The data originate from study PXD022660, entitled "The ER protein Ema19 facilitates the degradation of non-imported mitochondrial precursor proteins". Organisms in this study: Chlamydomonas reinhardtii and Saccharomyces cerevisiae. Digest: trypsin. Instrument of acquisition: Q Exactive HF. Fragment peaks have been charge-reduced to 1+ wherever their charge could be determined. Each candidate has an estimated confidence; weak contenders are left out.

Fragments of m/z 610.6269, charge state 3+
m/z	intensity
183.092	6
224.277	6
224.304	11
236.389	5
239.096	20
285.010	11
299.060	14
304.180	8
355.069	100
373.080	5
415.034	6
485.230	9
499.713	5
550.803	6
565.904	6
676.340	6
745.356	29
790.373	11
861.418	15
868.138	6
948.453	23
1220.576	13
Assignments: y7 676.340 | y8 +N 790.373 | y9 +A 861.418 | y10 +S 948.453 | b8 745.356 | b10++ +HS 485.230
Assignment: SRATSNAGHSANTGATNGR - 90%
Mods: none | Share of listed intensity explained: 29% | Cleavages seen: 5 of 18 | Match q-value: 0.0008 | Taxon: Saccharomyces cerevisiae | Precursor neutral mass: 1828.859 Da